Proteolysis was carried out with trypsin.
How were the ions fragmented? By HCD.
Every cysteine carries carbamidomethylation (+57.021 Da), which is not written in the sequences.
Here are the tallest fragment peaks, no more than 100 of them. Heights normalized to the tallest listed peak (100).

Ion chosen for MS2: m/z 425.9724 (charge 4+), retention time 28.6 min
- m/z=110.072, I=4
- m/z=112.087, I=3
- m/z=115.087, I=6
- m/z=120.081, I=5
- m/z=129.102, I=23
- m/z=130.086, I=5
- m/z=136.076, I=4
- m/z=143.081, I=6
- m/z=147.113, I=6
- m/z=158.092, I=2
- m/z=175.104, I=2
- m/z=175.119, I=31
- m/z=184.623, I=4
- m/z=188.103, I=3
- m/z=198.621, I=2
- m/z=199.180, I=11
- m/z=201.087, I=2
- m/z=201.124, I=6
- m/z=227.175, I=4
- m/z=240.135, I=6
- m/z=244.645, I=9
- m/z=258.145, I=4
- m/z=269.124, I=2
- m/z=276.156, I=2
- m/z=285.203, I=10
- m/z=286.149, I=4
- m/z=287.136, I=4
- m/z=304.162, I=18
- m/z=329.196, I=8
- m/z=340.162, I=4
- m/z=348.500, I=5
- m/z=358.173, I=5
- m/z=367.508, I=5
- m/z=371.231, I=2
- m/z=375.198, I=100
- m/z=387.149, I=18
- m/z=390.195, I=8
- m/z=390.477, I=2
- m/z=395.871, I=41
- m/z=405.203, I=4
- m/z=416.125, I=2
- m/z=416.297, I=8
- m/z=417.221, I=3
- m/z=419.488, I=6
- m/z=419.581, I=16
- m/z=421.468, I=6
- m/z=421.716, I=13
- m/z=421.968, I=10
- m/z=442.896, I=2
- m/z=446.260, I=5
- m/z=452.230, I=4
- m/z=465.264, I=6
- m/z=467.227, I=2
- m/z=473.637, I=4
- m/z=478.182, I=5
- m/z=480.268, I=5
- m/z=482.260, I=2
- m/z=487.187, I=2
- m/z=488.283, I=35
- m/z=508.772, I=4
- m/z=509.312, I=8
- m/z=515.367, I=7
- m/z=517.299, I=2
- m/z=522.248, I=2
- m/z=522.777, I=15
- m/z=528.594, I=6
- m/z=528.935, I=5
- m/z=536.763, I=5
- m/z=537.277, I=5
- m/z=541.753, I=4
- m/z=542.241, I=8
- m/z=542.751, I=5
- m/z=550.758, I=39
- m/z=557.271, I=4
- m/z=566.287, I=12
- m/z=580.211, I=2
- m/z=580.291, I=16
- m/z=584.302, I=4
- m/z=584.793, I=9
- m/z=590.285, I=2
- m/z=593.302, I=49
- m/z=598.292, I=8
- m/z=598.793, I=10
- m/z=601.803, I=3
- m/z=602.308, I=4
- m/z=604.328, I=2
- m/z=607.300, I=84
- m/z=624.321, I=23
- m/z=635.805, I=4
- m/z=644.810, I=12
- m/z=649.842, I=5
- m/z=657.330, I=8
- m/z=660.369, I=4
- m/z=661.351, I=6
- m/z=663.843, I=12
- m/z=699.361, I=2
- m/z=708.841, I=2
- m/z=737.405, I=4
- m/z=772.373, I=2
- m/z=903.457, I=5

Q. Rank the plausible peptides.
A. {"RKQEDDRDGLLAER": "99%"}

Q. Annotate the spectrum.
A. {"y(1) +R": 175.119, "y(2) +E": 304.162, "y(3) +A": 375.198, "y(3)++": 188.103, "y(4) +L": 488.283, "y(4)++": 244.645, "y(8)++": 465.264, "y(9)++ +D": 522.777, "y(10)++ +D": 580.291, "y(11)++ +E": 644.810, "y(12)++ +Q": 708.841, "b(2) +RK": 285.203, "b(5) +QED": 657.330, "b(8)++ +DRD": 522.248, "b(8)+++": 348.500, "b(9)++ +G": 550.758, "b(9)+++": 367.508, "b(10)++ +L": 607.300, "b(10)+++": 405.203, "b(11)++ +L": 663.843, "b(11)+++": 442.896, "b(12)++ +A": 699.361, "y(1)-NH3": 158.092, "y(2)-H2O": 286.149, "y(2)-NH3": 287.136, "y(3)-NH3": 358.173, "y(11)-H2O++": 635.805, "b(3)-NH3++": 198.621, "b(9)-H2O++": 541.753, "b(9)-NH3++": 542.241, "b(10)-H2O++": 598.292, "b(10)-NH3++": 598.793, "precursor-H2O++++": 421.468, "precursor-NH3++++": 421.716, "internal LL-CO": 199.180, "internal AE": 201.087, "internal LL": 227.175, "immonium R-NH3": 112.087, "precursor-NH3++++ isotope": 421.968}

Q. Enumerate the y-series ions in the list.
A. y1, y2, y3, y4, y8, y9, y10, y11 and y12.

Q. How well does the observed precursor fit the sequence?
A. Calculated m/z: 425.9723; error: +0.2 ppm.

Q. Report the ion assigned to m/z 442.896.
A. m/z 442.896 corresponds to b(11)+++, i.e. the first 11 residues (RKQEDDRDGLL), charge 3+.

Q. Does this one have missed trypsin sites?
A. After R1, K2 and R7; 3 in total.